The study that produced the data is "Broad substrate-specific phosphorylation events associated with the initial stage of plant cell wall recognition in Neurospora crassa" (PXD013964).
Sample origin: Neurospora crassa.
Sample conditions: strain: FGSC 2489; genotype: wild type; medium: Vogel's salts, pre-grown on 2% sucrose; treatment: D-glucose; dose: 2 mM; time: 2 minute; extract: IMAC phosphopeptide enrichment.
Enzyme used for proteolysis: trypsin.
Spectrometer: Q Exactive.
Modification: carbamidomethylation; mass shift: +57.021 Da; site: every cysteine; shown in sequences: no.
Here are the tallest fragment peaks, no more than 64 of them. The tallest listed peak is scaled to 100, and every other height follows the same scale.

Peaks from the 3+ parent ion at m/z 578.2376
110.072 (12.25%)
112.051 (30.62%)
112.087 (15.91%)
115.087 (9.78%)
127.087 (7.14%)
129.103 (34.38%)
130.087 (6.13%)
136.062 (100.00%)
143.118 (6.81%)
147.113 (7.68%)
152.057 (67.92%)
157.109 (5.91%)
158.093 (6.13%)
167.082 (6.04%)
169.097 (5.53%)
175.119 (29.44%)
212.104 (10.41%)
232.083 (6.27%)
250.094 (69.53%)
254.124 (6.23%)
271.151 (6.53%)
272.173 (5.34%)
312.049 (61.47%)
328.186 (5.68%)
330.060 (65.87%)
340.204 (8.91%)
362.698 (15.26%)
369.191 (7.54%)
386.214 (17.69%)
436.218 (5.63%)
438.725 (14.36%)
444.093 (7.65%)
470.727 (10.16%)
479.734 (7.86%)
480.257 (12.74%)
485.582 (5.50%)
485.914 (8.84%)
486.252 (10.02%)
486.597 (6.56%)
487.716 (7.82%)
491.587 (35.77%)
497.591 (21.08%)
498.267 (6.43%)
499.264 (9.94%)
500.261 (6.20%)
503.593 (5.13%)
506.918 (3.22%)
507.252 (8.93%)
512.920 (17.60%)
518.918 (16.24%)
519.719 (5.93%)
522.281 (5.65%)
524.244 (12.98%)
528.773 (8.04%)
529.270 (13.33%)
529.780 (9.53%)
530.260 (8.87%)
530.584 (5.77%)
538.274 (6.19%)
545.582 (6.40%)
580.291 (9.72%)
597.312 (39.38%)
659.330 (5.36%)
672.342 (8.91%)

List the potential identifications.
{"NRIDRS[Phospho]M[Oxidation]S[Phospho]PNPNR": "99%"}

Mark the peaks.
* 597.312 = y5
* 175.119 = y1
* 386.214 = y3
* 112.087 = immonium R-NH3
* 362.698 = b6-H3PO4^2
* 499.264 = b4
* 580.291 = y5-NH3
* 369.191 = y3-NH3
* 271.151 = b2
* 545.582 = prec-H3PO4^3
* 254.124 = b2-NH3
* 500.261 = y4
* 158.093 = y1-NH3
* 519.719 = b8-H3PO4^2
* 157.109 = y1-H2O
* 328.186 = b5^2
* 436.218 = b7-H3PO4^2

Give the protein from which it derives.
Altered inheritance of mitochondria protein 21 (NCU04757, Q7S696), residues 33 to 45.

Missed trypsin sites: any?
Missed cleavages: 2; C-terminal to R2 and R5.

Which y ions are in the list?
y1, y3, y4 and y5.

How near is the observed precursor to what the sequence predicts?
The error is -0.2 ppm, given a calculated m/z of 578.2377.